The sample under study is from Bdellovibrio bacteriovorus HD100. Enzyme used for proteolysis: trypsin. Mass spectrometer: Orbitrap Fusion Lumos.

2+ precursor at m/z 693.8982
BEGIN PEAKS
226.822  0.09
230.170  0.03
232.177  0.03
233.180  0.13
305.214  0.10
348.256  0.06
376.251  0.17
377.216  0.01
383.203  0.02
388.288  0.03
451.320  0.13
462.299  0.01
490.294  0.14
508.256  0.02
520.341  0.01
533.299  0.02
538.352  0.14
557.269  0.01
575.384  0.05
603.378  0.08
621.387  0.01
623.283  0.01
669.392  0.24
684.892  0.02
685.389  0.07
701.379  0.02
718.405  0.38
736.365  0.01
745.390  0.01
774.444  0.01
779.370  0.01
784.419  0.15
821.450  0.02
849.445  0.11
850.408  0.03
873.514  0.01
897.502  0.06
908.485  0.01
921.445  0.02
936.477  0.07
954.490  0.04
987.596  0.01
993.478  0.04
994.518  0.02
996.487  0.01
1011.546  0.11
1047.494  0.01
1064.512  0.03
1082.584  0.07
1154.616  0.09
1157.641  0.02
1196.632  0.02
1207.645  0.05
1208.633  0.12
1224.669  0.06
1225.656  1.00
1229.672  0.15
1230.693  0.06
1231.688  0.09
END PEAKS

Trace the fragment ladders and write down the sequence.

Precursor (2+) at m/z 693.8982: neutral mass 1385.782 Da.

y series, read from the C-terminus, starting from water plus a proton (19.018):
y1 451.320: +432.302 = K(+304.21)
y2 538.352: +87.032 = S
y3 669.392: +131.040 = M
y4 784.419: +115.027 = D
y5 897.502: +113.083 = L/I
y6 1011.546: +114.044 = N
End of the y ladder to MH+: 375.24 = A with the terminal +304.21

From the N-terminus, the b series, with one proton (1.007) as its origin:
b1 376.251: +375.244 = A with the terminal +304.21
b2 490.294: +114.043 = N
b3 603.378: +113.084 = L/I
b4 718.405: +115.027 = D
b5 849.445: +131.040 = M
b6 936.477: +87.032 = S
Delta (MH+ - H2O - last b): 432.30 = K(+304.21)

Record: peptide (tmtpro)-ANLDMSK(tmtpro), matched; mass 1385.783 Da, calculated. Caveat: nothing in these steps tells L from I.

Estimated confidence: 99%
Explained peaks:
| m/z | ion |
|---|---|
| 305.214 | whole tag |
| 348.256 | a(1) |
| 376.251 | b(1) |
| 451.320 | y(1) |
| 462.299 | a(2) |
| 490.294 | b(2) |
| 520.341 | y(2)-H2O |
| 538.352 | y(2) |
| 575.384 | a(3) |
| 603.378 | b(3) |
| 669.392 | y(3) |
| 684.892 | precursor-H2O++ |
| 685.389 | precursor-NH3++ |
| 701.379 | b(4)-NH3 |
| 718.405 | b(4) |
| 784.419 | y(4) |
| 821.450 | a(5) |
| 849.445 | b(5) |
| 897.502 | y(5) |
| 908.485 | a(6) |
| 936.477 | b(6) |
| 994.518 | y(6)-NH3 |
| 1011.546 | y(6) |